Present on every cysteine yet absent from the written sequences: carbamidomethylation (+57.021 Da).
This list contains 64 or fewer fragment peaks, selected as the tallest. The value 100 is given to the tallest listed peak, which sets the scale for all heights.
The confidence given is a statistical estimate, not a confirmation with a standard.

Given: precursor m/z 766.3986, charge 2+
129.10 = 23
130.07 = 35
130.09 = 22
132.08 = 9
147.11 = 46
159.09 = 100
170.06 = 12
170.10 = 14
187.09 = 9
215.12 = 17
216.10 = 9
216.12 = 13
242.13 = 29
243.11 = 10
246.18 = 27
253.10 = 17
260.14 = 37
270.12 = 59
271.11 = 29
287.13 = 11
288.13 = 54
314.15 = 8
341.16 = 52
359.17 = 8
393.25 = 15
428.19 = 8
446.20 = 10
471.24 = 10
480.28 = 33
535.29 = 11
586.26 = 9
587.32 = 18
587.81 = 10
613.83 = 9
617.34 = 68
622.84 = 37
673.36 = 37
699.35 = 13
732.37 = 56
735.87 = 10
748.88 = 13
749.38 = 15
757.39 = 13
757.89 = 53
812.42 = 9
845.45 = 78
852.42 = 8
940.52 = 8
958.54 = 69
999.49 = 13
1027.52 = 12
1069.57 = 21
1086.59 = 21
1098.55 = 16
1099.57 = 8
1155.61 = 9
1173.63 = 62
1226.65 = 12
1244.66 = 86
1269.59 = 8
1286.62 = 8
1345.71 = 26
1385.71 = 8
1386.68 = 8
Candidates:
#1 WTASQLLDHSFVK, probability 99%
PTMs: none | Monoisotopic mass: 1530.7831 Da | Matched intensity: 77% | Order taken from the database: none
Fragment assignments:
129.10 y(1)-H2O
130.09 y(1)-NH3
147.11 y(1)
159.09 immonium W
216.10 internal SQ
246.18 y(2)
260.14 a(2)
270.12 b(2)-H2O
287.13 internal ASQ
288.13 b(2)
341.16 b(3)-H2O
359.17 b(3)
393.25 y(3)
428.19 b(4)-H2O
446.20 b(4)
471.24 internal HSFV
480.28 y(4)
535.29 y(9)-NH3 2+
587.32 y(10) 2+
613.83 y(11)-H2O 2+
617.34 y(5)
622.84 y(11) 2+
673.36 y(12) 2+
732.37 y(6)
757.39 precursor-H2O 2+
757.89 precursor-NH3 2+
845.45 y(7)
958.54 y(8)
1069.57 y(9)-NH3
1086.59 y(9)
1155.61 y(10)-H2O
1173.63 y(10)
1226.65 y(11)-H2O
1244.66 y(11)
1269.59 b(11)-NH3
1286.62 b(11)
1345.71 y(12)

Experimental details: Experimental condition: run type: standard. Precursors were fragmented using HCD. Sample: chemically synthesised peptides.